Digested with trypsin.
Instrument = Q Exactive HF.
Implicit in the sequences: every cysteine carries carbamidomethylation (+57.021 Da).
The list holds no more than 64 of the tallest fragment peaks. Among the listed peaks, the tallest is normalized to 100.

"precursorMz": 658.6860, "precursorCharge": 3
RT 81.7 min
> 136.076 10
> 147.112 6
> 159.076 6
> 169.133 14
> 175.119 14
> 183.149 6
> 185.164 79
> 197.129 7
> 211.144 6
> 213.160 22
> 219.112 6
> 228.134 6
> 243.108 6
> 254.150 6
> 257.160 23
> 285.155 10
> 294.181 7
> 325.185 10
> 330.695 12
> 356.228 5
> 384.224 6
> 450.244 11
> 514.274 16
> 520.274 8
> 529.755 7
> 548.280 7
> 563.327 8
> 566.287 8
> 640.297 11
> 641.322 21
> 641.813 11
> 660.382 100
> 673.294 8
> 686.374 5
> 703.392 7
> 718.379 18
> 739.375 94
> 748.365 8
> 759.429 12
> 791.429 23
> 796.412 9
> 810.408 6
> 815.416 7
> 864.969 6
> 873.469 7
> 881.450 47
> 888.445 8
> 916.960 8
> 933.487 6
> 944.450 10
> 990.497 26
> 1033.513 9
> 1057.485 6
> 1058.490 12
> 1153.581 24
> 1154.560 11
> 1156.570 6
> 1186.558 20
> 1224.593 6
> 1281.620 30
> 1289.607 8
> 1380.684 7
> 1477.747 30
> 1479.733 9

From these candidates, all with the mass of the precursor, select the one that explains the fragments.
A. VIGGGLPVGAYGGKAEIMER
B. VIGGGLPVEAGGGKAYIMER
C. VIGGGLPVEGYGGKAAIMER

A, VIGGGLPVGAYGGKAEIMER.

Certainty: very strong
Peak labels: {"136.076": "Y immonium", "169.133": "int PV-CO", "175.119": "y1", "183.149": "int LP-CO", "185.164": "a2", "197.129": "int PV", "211.144": "int LP", "213.160": "b2", "228.134": "int IGG", "254.150": "int PVG", "257.160": "int GKA", "285.155": "int IGGG", "325.185": "int GGLP", "356.228": "a5", "384.224": "b5", "548.280": "y4", "641.322": "y12++", "739.375": "y14++", "748.365": "y6", "815.416": "y16-H2O++", "881.450": "y18++", "933.487": "y8", "990.497": "y9", "1153.581": "y10", "1224.593": "y11", "1281.620": "y12", "1380.684": "y13", "1477.747": "y14"}
Likely interfering peptide: SGGGVRPGFEGGQMPLFQR, 3+, precursor 659.66. Ions: y3 450.244, b6 514.274, y4 563.327, y5 660.382, b13 1186.558